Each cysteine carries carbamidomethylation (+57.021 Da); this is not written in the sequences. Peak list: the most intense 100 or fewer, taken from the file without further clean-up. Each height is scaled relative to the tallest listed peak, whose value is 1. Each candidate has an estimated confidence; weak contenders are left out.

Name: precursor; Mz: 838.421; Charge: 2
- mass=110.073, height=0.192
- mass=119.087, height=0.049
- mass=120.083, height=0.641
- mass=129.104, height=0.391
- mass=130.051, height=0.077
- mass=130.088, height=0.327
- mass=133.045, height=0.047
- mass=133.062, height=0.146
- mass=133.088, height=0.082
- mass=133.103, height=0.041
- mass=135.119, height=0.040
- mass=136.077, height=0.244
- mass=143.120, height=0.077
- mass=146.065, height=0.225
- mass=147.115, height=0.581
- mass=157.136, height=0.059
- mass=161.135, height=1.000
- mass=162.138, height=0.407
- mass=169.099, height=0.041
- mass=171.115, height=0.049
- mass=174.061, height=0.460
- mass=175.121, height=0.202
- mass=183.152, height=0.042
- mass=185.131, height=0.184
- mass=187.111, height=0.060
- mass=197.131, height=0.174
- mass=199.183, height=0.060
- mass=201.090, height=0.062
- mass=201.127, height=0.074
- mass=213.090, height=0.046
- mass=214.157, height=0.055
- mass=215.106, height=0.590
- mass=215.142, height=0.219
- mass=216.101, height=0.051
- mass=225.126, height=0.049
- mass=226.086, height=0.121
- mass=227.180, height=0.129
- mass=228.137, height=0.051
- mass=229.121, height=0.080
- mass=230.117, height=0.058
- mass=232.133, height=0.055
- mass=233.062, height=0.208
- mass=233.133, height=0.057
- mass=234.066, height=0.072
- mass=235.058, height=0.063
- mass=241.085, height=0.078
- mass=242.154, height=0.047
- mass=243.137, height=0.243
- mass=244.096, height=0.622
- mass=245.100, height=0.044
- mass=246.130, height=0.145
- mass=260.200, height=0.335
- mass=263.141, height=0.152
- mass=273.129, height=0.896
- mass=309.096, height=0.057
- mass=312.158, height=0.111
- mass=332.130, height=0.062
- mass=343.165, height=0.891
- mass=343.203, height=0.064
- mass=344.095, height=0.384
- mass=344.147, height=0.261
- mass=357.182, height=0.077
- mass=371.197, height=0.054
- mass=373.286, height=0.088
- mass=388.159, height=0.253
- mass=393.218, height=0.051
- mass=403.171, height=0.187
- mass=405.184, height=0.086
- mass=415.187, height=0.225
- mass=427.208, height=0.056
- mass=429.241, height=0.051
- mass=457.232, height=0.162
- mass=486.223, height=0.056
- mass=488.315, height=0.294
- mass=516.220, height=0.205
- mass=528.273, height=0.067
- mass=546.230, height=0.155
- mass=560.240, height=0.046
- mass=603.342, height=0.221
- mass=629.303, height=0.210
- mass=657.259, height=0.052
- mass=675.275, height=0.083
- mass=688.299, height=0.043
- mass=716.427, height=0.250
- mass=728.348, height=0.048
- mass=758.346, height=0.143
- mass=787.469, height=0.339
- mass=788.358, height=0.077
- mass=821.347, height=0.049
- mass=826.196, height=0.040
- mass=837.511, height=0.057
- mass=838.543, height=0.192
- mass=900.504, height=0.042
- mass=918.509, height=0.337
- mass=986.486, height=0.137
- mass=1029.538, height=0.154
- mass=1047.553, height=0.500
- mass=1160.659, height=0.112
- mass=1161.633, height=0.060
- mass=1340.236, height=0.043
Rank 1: [Acetyl]-MVDQIEMALDDIIK
Match confidence: almost certain
Mods: acetylation on the N-terminus
Explained intensity: 46%
Bond coverage: 13 of 13
Measured neutral mass: 1674.827 Da
What each peak is:
y1-H2O: 129.104
y1-NH3: 130.088
a1: 146.065
y1: 147.115
b1: 174.061
y2: 260.200
b2: 273.129
internal EMA: 332.130
internal VDQ: 343.165
internal LDD: 344.147
internal DQI: 357.182
internal QIE: 371.197
y3: 373.286
b3: 388.159
internal ALDD: 415.187
internal LDDI: 457.232
internal DQIE: 486.223
y4: 488.315
b4: 516.220
y5: 603.342
b5: 629.303
y6: 716.427
b6: 758.346
y7: 787.469
y8-H2O: 900.504
y8: 918.509
y9-H2O: 1029.538
y9: 1047.553

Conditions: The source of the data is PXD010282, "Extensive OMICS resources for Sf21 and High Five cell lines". Organisms in this study: Spodoptera frugiperda and Trichoplusia ni. Sample conditions: strain: Sf21; material: cells; extract: tryptic peptides, high pH reversed-phase prefractionated; method: MaxQuant Andromeda peak list, HCD FTMS. Digestion: trypsin. Fragment m/z values are singly charged equivalents where a charge could be assigned, and as recorded otherwise.